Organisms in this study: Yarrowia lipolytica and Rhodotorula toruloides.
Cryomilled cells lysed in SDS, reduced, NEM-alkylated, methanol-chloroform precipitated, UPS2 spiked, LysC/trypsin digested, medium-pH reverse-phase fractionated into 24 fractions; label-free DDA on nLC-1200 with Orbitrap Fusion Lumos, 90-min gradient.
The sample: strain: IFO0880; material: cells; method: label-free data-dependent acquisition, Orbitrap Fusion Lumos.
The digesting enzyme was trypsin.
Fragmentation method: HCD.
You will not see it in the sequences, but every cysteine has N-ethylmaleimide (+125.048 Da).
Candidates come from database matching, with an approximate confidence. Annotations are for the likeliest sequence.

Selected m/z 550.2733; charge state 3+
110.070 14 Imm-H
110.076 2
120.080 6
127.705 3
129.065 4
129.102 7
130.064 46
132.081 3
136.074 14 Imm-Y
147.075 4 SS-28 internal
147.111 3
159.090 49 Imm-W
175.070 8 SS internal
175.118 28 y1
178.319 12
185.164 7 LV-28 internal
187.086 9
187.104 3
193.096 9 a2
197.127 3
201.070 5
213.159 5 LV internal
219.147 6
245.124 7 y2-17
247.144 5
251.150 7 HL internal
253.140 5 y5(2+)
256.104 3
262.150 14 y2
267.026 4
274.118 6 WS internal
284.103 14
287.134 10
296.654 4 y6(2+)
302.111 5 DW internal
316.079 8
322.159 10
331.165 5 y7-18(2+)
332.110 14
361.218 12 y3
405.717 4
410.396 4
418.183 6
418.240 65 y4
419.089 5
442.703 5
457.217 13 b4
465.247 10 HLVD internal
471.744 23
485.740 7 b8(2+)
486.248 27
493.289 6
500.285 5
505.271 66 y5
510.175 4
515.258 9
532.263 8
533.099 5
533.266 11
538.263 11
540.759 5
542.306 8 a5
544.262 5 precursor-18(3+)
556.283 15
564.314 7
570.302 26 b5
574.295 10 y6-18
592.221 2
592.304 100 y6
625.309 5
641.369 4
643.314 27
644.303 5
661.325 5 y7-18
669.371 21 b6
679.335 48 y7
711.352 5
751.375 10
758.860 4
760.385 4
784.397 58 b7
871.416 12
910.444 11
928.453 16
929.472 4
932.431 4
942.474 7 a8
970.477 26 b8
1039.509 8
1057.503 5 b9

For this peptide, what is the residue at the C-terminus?
Arginine (R).

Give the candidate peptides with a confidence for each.
GYVHLVDWSSSGVSR [near certain, 99%]

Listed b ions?
b4, b5, b6, b7, b8 and b9.

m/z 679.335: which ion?
m/z 679.335 is identified as y7, representing the last 7 residues (SSSGVSR), charge 1+.

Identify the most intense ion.
The annotation at m/z 592.304 is y6, which stands for the last 6 residues (SSGVSR), charge 1+.

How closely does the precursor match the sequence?
That is an error of -1.5 ppm, since the calculated m/z is 550.2741.